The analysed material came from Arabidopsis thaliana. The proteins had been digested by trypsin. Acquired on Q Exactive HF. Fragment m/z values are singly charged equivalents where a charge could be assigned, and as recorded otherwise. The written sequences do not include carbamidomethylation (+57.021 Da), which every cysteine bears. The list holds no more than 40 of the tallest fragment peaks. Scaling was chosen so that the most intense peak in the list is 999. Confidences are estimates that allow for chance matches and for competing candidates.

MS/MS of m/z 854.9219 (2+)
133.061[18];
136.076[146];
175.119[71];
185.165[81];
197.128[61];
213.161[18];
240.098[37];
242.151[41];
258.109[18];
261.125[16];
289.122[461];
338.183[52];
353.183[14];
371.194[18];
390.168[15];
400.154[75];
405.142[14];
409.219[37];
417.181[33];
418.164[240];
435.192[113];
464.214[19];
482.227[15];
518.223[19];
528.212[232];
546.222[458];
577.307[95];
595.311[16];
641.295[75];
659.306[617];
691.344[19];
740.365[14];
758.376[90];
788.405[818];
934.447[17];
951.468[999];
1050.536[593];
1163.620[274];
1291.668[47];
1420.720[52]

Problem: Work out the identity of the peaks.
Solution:
175.119	y(1)
338.183	y(2)
409.219	y(3)
577.307	y(5)
788.405	y(7)
951.468	y(8)
1050.536	y(9)
1163.620	y(10)
1291.668	y(11)
1420.720	y(12)
289.122	b(2)
418.164	b(3)
546.222	b(4)
659.306	b(5)
758.376	b(6)
934.447	y(8)-NH3
400.154	b(3)-H2O
482.227	b(4)-CH4SO
528.212	b(4)-H2O
595.311	b(5)-CH4SO
641.295	b(5)-H2O
740.365	b(6)-H2O
261.125	a(2)
390.168	a(3)
185.165	internal LV-CO
213.161	internal LV
240.098	internal EQ-H2O
242.151	internal QL
258.109	internal EQ
353.183	internal EQL-H2O
371.194	internal EQL
405.142	internal M(ox)EQ
136.076	Imm-Y

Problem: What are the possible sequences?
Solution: (fo)-LM(ox)EQLVYPNPAAYR [85%] or something unlisted [15%]

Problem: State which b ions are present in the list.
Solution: b2, b3, b4, b5 and b6.